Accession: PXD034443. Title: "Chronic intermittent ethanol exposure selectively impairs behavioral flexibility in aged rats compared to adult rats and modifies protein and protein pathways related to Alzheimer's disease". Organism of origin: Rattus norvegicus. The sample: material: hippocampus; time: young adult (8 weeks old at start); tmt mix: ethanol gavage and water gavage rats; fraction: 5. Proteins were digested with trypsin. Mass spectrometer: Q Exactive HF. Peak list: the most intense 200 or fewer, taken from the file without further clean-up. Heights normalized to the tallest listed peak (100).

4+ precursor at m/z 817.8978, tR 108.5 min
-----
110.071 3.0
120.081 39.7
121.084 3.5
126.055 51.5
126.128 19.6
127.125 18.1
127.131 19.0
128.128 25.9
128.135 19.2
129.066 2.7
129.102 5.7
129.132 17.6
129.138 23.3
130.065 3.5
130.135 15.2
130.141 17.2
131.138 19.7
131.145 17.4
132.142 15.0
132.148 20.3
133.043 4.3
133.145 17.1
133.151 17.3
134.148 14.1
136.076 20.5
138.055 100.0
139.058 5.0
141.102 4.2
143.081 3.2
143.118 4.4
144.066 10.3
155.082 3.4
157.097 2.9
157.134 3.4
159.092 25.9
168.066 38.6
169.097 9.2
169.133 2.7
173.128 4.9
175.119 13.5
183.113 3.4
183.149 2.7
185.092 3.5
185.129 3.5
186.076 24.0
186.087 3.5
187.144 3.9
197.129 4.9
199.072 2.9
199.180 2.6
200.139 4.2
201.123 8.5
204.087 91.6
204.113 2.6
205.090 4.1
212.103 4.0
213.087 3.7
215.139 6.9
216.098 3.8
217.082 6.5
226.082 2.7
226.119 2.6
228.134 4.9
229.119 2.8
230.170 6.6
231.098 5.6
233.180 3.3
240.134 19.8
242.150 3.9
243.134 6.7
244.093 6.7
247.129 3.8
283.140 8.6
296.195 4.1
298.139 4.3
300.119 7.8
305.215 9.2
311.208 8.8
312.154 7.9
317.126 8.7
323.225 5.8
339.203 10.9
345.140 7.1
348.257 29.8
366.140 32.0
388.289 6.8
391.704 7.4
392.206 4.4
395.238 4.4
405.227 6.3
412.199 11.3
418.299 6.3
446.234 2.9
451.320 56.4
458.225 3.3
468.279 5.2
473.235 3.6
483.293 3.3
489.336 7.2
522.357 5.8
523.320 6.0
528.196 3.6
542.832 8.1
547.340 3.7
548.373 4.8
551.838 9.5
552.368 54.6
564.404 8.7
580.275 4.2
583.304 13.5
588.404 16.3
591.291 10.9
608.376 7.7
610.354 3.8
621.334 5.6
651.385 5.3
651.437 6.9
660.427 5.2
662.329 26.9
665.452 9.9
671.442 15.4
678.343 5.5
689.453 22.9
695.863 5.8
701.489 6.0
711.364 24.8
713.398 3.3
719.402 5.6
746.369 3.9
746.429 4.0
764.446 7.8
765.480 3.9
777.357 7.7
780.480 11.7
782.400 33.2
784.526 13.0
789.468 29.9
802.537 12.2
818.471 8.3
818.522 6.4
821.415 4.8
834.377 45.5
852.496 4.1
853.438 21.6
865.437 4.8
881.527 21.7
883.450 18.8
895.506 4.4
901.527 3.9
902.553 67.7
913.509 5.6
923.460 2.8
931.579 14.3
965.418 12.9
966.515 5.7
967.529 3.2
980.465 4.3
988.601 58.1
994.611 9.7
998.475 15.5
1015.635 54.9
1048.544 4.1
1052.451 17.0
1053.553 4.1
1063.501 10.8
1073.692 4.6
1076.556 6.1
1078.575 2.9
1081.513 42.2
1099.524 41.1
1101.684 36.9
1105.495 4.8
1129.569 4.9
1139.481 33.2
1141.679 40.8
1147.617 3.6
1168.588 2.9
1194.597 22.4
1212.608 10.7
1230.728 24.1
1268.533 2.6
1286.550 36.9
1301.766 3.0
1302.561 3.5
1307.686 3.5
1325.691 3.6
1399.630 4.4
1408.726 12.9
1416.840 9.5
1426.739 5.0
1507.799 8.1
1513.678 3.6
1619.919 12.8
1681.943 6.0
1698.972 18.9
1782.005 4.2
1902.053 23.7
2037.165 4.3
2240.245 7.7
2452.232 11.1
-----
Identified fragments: 175.119 y1 | 405.227 y3 | 591.291 y5 | 662.329 y6 | 777.357 y7 | 834.377 y8 | 965.418 y9 | 1052.451 y10 | 1139.481 y11 | 1286.550 y12 | 1399.630 y13 | 1513.678 y14 | 468.279 b1 | 583.304 b2 | 711.364 b3 | 782.400 b4 | 883.450 b5 | 998.475 b6 | 1099.524 b7 | 1212.608 b8 | 1325.691 b9 | 1426.739 b10 | 1268.533 y12-H2O | 865.437 b5-H2O | 980.465 b6-H2O | 1081.513 b7-H2O | 1194.597 b8-H2O | 1307.686 b9-H2O | 1408.726 b10-H2O | 1507.799 b11-H2O | 244.093 int(GDA) | 345.140 int(TEN) | 458.225 int(TENI) | 120.081 imm F | 136.076 imm Y | 305.215 cleaved tag | 126.128 reporter ion | 127.125 reporter ion | 127.131 reporter ion | 128.128 reporter ion | 128.135 reporter ion | 129.132 reporter ion | 129.138 reporter ion | 130.135 reporter ion | 130.141 reporter ion | 131.138 reporter ion | 131.145 reporter ion | 132.142 reporter ion | 132.148 reporter ion | 133.145 reporter ion | 133.151 reporter ion | 134.148 reporter ion | 121.084 imm F M+1
Leading candidate: [TMTpro]-YDQATDTILTVTENIFSSMGDAGEMVR
Reliability: near certain
Chemical formula: C133[13C]7H223N33[15N]2O50S2
Mass error: +0.6 ppm
Share of listed intensity explained: 35%
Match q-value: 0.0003
Order not fixed by the main ion series: V11-E13, G23-E24, M25-V26